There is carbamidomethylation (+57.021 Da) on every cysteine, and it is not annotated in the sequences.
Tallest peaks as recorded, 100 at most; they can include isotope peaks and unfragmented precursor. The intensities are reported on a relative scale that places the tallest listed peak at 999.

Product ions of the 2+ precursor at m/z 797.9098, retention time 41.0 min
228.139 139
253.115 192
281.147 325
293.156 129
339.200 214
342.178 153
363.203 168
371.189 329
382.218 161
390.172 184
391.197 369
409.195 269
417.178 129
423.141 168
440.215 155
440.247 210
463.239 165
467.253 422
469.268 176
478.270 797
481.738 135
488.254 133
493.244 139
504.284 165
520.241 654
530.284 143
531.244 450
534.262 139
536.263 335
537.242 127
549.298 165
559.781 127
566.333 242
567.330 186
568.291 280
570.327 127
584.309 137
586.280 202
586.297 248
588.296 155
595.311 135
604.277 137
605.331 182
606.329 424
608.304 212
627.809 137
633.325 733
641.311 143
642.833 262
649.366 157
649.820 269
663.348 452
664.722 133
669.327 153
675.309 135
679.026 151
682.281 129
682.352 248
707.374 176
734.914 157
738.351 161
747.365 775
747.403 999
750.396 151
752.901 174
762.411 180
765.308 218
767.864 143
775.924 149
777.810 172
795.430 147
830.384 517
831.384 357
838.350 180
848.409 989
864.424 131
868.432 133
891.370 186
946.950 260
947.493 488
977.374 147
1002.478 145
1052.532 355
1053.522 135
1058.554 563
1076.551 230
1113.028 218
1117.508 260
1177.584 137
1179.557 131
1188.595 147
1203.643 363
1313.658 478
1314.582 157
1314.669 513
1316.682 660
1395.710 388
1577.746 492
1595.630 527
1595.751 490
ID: VYQELNTPIQQVY (almost certain)
Formula: C73H111N17O23 | Share of listed intensity explained: 29% | Measured neutral mass: 1593.805 Da
Labelled peaks: y2 (281.15), int(PIQ) (339.20), a3 (363.20), int(QEL) (371.19), b3 (391.20), int(TPIQ) (440.25), b4 (520.24), int(PIQQV) (566.33), a5 (605.33), b5 (633.33), b6 (747.37), y6 (747.40), b7 (848.41), b9 (1058.55), b11 (1314.67), b12-H2O (1395.71)

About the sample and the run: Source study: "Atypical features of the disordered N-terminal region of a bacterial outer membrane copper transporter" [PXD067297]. The sample was obtained from Caulobacter vibrioides NA1000. Sample conditions: strain: NA1000; medium: PYE. The protease used was trypsin. Instrument = timsTOF Pro.